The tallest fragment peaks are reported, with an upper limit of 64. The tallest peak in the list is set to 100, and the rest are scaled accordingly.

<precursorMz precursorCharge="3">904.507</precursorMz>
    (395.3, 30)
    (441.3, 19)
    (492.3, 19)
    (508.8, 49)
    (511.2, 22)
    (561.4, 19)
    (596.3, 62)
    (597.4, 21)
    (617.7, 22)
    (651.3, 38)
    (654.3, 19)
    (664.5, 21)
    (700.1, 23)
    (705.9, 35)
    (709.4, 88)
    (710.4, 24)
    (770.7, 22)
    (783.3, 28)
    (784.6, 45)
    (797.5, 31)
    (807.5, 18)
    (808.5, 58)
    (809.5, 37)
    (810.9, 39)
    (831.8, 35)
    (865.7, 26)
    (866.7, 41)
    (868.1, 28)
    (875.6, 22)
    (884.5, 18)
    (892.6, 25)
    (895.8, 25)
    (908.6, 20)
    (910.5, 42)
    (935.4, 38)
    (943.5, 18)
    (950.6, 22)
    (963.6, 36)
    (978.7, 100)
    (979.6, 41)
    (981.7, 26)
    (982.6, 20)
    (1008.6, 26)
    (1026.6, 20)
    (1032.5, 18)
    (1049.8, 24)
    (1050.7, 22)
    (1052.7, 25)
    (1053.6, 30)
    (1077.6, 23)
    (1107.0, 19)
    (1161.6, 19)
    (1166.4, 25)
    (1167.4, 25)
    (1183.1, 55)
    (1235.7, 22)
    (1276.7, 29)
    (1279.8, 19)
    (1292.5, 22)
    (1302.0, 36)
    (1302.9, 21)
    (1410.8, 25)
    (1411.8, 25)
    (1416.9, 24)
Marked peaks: y5 at 596.3 | y6 +L at 709.4 | y7 +V at 808.5 | y9 +AV at 978.7 | y12 +PLL at 1302.0 | y12++ at 651.3 | y13 +D at 1416.9 | y22+++ at 784.6 | b9 at 1026.6 | b13 at 1410.8 | b13++ at 705.9 | b15++ +PL at 810.9 | b22++ at 1166.4 | y4-NH3 at 492.3 | b18-H2O++ at 943.5 | b20-H2O++ at 1049.8 | y5 13C at 597.4 | y6 13C at 710.4 | y7 13C at 809.5 | y9 13C at 979.6 | y12 13C at 1302.9 | b13 13C at 1411.8
Top hit: WSSPKPQSQGVLDPLLAVVLSQHPK
P(correct): 90%
Modifications: none
Molecular formula: C124H199N33O35
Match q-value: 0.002

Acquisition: The material is from Cutibacterium granulosum DSM 20700. For digestion, trypsin was used. Mass spectrometer: Orbitrap Fusion Lumos. Fragmentation method: CID. Low-resolution MS/MS; allow 0.5 m/z on fragment masses.